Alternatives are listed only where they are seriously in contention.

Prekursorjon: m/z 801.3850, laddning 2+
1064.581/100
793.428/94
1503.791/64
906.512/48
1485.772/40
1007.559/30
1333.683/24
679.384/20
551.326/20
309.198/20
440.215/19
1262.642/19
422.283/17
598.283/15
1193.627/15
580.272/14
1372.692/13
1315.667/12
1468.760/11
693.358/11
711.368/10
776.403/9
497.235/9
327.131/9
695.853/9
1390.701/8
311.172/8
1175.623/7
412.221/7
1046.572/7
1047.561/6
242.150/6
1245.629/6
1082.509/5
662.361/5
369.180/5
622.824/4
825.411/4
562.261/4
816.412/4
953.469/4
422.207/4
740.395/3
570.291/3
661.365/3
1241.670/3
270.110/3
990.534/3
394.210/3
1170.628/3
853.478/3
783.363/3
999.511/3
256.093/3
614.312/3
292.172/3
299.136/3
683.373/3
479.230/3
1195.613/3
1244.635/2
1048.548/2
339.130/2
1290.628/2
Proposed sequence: LGAS[Phospho]EGTINQEIQR[Label:13C(6)] - 99%
PTMs: phosphorylation on S4 and a heavy SILAC label on R14
Precursor error: +0.1 ppm
Share of listed intensity explained: 67%
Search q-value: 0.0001
Protein: Bridge-like lipid transfer protein family member 1 (BLTP1, Q2LD37)
Location: 3559-3572
Organism: Homo sapiens
Observed mass: 1600.755 Da
Order not shown by the fragments: L1-A3, Q13-R14
Fragment assignments: b3 = 242.150 | y2-NH3 = 292.172 | y2 = 309.198 | b4-H3PO4 = 311.172 | y3 = 422.283 | b5-H3PO4 = 440.215 | b6-H3PO4 = 497.235 | y4 = 551.326 | b7-H3PO4 = 598.283 | y5-NH3 = 662.361 | y5 = 679.384 | y13-H3PO4++ = 695.853 | b8-H3PO4 = 711.368 | y6-NH3 = 776.403 | y6 = 793.428 | b9-H3PO4 = 825.411 | y7 = 906.512 | b10-H3PO4 = 953.469 | y8-NH3 = 990.534 | y8 = 1007.559 | y9-H2O = 1046.572 | y9-NH3 = 1047.561 | y9 = 1064.581 | b11-H3PO4 = 1082.509 | y10-H2O = 1175.623 | y10 = 1193.627 | y11-H3PO4 = 1262.642 | y12-H3PO4 = 1333.683 | y13-H3PO4 = 1390.701

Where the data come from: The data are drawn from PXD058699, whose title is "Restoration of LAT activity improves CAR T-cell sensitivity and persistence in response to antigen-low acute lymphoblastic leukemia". This sample is of Homo sapiens origin. Digestion enzyme: trypsin. The peptides were measured on Q Exactive HF-X. Note that fragments of known charge are reported as if singly charged.